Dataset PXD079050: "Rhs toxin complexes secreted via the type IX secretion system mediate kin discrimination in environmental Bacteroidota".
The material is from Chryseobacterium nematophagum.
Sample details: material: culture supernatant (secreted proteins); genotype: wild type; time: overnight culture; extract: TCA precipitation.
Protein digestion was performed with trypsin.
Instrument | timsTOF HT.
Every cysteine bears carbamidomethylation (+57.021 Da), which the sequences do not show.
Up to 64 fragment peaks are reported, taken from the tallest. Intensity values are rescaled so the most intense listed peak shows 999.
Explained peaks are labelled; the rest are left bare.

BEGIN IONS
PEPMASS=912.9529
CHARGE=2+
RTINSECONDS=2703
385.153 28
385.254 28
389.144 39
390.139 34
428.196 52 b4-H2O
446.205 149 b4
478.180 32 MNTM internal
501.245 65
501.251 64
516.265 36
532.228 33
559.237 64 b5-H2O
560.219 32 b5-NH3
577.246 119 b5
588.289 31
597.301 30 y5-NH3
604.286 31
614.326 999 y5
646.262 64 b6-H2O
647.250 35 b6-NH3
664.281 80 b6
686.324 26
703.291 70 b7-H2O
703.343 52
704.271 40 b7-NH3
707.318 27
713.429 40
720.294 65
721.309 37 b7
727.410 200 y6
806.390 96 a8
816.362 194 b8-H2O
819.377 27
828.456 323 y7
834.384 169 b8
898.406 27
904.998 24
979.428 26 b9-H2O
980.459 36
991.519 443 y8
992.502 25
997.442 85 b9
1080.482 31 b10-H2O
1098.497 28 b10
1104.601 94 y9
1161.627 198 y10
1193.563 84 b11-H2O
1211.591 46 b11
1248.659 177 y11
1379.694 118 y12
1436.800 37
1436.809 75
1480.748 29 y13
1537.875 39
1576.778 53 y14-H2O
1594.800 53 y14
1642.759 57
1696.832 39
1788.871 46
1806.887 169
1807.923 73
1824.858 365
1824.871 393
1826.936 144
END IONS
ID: VMNTMSGIYTLPENVR
Reliability: confident
PTMs: none; Chemical formula: C78H129N21O25S2; Theoretical neutral mass: 1823.8910 Da; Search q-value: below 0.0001; Species: Chryseobacterium nematophagum; Observed mass: 1823.891 Da; Residues the ladder does not order: V1-M2, P12-R16